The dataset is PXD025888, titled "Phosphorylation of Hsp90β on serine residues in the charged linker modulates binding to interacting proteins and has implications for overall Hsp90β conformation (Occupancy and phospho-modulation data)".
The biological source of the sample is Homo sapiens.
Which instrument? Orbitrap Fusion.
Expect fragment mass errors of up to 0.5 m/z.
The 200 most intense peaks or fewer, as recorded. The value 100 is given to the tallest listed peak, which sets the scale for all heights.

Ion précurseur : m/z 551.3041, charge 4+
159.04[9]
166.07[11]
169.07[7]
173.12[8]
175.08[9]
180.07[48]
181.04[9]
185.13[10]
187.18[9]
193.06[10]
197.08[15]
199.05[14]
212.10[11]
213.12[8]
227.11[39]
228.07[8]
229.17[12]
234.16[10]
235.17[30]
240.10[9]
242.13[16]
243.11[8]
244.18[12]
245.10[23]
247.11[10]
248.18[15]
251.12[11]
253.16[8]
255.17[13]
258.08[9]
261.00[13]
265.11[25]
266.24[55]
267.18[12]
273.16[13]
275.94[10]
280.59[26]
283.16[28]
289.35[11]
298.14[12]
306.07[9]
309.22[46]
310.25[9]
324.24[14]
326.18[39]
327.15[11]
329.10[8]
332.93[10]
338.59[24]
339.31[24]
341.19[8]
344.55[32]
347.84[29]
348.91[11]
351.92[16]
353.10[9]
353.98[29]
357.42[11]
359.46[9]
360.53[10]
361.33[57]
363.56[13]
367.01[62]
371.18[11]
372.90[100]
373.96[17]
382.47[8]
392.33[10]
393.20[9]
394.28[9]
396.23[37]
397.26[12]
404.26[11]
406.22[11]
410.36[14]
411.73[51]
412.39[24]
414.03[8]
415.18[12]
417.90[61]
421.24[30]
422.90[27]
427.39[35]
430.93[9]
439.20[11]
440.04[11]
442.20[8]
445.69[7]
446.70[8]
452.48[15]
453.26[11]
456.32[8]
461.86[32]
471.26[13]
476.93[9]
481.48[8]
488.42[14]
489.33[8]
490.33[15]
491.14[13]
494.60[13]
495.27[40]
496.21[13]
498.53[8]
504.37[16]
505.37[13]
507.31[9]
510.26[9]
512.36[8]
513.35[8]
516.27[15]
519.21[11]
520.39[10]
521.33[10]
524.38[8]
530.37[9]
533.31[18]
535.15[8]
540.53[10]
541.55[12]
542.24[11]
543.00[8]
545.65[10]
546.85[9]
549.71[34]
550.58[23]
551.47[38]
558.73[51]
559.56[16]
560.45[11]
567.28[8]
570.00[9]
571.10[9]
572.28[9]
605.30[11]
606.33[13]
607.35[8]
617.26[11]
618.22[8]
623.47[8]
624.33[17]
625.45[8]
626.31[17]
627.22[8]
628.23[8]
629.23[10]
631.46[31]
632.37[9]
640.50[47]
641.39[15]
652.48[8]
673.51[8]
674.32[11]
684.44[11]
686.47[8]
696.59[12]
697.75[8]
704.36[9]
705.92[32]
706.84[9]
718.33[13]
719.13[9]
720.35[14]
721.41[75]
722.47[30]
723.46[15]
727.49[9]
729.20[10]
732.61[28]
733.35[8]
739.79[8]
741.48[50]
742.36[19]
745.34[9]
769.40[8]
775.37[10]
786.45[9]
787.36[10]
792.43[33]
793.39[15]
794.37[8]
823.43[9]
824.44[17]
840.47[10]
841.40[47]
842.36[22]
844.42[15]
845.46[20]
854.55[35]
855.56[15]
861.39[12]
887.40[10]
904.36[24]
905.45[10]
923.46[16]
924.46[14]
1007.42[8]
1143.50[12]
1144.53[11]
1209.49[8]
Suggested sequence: K[Label:13C(6)15N(2)]K[Label:13C(6)15N(2)]PHASVGTHGYMAPEVLQK[Label:13C(6)15N(2)]
How sure: 99%
Modified residues: a heavy SILAC label on K1, a heavy SILAC label on K2 and a heavy SILAC label on K20
Chemical formula: C79[13C]18H156N22[15N]6O27S
Calculated mass: 2201.1841 Da
Share of listed intensity explained: 23%
Bond coverage: 13 of 19
Measured neutral mass: 2201.187 Da
Order taken from the database: P3-H4, A5-S6, V7-T9, Q19-K20
Assignments:
b11^3+: 372.90
y6: 721.41
y6^2+: 361.33
b11^2+: 558.73
b14^2+: 741.48
b12^2+: 640.50
y4: 495.27
y3: 396.23
b16^2+: 854.55
y7: 792.43
b13^2+: 705.92
b9^2+: 461.86
y6 isotope: 722.47
y2: 283.16
y5: 624.33
y8: 923.46
y7 isotope: 793.39
y4 isotope: 496.21
b2: 273.16
y3 isotope: 397.26
y10: 1143.50
b4: 507.31
b10^2+: 530.37
y14^2+: 769.40
y5 isotope: 625.45